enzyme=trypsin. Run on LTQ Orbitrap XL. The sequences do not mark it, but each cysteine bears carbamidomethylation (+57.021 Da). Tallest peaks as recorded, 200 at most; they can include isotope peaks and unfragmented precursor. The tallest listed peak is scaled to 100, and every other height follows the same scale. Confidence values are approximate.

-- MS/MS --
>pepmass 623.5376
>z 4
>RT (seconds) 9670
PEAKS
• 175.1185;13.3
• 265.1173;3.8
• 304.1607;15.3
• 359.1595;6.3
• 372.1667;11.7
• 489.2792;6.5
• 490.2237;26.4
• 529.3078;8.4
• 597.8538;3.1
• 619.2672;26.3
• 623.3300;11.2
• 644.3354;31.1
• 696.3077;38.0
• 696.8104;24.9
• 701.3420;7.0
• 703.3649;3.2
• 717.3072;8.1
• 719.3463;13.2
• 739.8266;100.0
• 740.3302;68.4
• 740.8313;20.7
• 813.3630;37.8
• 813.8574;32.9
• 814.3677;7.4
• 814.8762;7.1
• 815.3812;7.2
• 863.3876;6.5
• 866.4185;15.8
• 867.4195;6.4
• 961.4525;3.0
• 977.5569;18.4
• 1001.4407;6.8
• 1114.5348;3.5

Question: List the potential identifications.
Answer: YAHVTFFFSGGREEPFEGEER [near certain, 99%]

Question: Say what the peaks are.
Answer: y1 175.1185; y2 304.1607; b3 372.1667; y4 490.2237; y5 619.2672; y12++ 696.3077; y12++ M+1 696.8104; b6-H2O 701.3420; b6 719.3463; y13++ 739.8266; y13++ M+1 740.3302; y13++ M+2 740.8313; y14++ 813.3630; y14++ M+1 813.8574; y7 863.3876; b7 866.4185; b7 M+1 867.4195
Another precursor seems to contribute: LYHFPNGGDLIDSPGIR, 3+, precursor 624.32. Ions: y5 529.3078; y6 644.3354; b9 1001.4407; b10 1114.5348